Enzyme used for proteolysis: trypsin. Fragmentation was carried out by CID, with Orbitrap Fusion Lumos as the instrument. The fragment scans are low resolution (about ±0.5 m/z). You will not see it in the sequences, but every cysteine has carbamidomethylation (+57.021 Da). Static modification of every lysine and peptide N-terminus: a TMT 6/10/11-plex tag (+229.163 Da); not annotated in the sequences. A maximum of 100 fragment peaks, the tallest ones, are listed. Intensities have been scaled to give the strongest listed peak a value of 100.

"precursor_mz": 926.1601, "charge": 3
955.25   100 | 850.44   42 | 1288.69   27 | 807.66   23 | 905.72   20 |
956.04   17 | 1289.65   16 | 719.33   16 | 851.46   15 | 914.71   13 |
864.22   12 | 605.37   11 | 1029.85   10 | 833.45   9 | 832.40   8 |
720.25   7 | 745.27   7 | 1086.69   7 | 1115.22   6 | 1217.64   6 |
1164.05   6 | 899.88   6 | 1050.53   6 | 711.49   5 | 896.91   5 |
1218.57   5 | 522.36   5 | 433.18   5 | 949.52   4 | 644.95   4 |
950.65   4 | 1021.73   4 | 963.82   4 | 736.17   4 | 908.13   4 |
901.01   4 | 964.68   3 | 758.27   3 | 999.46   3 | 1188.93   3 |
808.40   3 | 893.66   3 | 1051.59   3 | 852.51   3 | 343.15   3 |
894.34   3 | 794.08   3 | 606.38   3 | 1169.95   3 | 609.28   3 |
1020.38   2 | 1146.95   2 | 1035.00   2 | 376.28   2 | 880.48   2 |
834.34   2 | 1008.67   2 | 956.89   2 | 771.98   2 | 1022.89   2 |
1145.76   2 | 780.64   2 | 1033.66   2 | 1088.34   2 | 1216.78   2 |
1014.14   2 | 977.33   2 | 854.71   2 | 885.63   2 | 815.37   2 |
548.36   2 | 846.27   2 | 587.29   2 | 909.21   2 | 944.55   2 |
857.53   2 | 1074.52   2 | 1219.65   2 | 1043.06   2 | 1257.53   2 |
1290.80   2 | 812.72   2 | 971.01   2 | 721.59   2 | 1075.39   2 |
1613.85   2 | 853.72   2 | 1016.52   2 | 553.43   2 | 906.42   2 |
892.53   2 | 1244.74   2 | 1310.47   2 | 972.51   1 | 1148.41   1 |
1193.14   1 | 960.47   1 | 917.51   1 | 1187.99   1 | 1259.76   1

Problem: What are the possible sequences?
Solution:
1. LPIGTPDYMAPEVLTVMNGDGK	99%

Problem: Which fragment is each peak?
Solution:
376.28,y1 +K
605.37,y4 +GDG
719.33,y5 +N
850.44,y6 +M
949.52,y7 +V
1050.53,y8 +T
343.15,b1 +L
711.49,b5
808.40,b6 +P
1288.69,b10
1613.85,b13 +PEV
807.66,b13++
864.22,b14++ +L
914.71,b15++ +T
1029.85,b17++ +VM
1115.22,b19++ +NG
832.40,y6-H2O
833.45,y6-NH3
905.72,b15-H2O++
955.25,b16-H2O++
606.38,y4 isotope
720.25,y5 isotope
834.34,y6-NH3 isotope
851.46,y6 isotope
1051.59,y8 isotope
1289.65,b10 isotope